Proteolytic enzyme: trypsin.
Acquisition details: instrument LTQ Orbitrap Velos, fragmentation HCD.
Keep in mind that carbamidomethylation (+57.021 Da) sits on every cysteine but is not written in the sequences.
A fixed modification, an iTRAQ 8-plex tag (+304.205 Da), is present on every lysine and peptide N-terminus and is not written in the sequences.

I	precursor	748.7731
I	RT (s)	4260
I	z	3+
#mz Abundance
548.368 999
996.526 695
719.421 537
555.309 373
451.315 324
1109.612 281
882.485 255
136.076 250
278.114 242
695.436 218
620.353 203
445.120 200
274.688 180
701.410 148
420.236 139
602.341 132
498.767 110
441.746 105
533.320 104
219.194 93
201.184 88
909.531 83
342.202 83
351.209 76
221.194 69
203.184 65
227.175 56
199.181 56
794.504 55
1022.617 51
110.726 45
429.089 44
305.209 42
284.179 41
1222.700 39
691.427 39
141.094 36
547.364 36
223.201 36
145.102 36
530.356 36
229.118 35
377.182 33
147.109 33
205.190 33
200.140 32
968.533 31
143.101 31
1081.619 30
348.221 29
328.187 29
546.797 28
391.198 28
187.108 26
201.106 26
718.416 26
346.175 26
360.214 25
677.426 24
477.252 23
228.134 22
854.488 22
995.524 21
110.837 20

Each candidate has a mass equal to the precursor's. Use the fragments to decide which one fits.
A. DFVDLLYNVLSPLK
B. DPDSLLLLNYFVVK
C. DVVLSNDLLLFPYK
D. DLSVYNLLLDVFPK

Candidate D. Matched b and y ions by option: 2 for A, 2 for B, 2 for C and 16 for D.

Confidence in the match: 99%
Ions assigned: 548.368 y2; 996.526 b6; 719.421 b4; 451.315 y1; 1109.612 b7; 882.485 b5; 136.076 Imm-Y; 278.114 internal YN; 695.436 y3; 620.353 b3; 274.688 y2^2; 701.410 b4-18; 420.236 b1; 602.341 b3-18; 533.320 b2; 909.531 y5; 342.202 internal LLD; 227.175 internal LL; 199.181 internal LL-28; 794.504 y4; 1022.617 y6; 305.209 whole tag; 1222.700 b8; 691.427 a4; 530.356 y2-18; 229.118 internal LD; 377.182 internal VYN; 200.140 internal NL-28; 968.533 a6; 1081.619 a7; 348.221 y3^2; 328.187 internal LDV; 391.198 internal YNL; 187.108 internal SV; 677.426 y3-18; 228.134 internal NL; 854.488 a5